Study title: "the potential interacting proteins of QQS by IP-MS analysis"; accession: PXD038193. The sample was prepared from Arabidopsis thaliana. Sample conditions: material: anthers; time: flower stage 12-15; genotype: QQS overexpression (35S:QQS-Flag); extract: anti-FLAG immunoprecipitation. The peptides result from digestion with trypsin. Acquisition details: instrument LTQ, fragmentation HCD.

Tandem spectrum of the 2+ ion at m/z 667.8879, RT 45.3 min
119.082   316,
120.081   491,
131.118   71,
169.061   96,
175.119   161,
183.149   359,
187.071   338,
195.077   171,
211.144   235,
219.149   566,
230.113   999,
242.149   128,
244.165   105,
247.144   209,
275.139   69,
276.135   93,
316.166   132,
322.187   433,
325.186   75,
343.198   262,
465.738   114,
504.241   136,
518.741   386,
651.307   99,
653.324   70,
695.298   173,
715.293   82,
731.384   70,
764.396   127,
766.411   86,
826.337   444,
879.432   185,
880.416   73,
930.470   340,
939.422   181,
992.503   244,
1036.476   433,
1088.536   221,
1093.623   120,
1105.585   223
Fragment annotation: 343.20 b3 | 175.12 y1 | 242.15 b2 | 1093.62 y9 | 766.41 y6 | 325.19 b3-H2O | 653.32 y5
Sequences that fit:
1) LQTIILSVEYR, 90%
Modifications: none
Molecular formula: C61H103N15O18
Error: +0.5 ppm
Matched intensity: 10%
Backbone bonds with an ion: 5 of 10
Apparently also in the isolation window: EGLPLMEEDFR (2+), giving 187.07 b2 | 322.19 y2 | 695.30 y5 | 826.34 y6 | 939.42 y7 | 1036.48 y8